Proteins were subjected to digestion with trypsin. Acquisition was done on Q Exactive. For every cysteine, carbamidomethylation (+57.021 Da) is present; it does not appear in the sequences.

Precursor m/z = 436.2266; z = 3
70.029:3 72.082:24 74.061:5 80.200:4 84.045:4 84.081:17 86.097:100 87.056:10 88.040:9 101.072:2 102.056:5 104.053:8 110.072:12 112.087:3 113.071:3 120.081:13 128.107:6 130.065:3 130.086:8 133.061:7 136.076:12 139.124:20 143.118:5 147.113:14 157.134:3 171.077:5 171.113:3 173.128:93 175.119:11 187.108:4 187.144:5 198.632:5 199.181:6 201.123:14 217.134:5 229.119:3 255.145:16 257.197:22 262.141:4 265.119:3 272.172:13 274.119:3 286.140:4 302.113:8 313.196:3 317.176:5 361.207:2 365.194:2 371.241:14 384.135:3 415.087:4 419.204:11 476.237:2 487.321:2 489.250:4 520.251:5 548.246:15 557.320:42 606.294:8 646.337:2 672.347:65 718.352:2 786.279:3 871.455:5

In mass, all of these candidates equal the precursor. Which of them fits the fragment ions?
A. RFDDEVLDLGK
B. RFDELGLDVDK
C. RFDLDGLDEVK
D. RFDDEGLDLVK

Best fit: B
Ion types: b and y; matched: 3 for A, 9 for B, 3 for C and 3 for D.

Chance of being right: 0.99
Annotated peaks: 72.082 (Imm-V) | 74.061 (y1(2+)) | 84.045 (Imm-E-H2O) | 84.081 (Imm-K-NH3) | 86.097 (Imm-L/I) | 88.040 (Imm-D) | 102.056 (Imm-E) | 112.087 (Imm-R-NH3) | 120.081 (Imm-F) | 130.086 (y1-NH3) | 147.113 (y1) | 262.141 (y2) | 286.140 (internal GLD) | 361.207 (y3) | 419.204 (b3) | 476.237 (y4) | 520.251 (a4) | 548.246 (b4) | 646.337 (y6) | 718.352 (b6)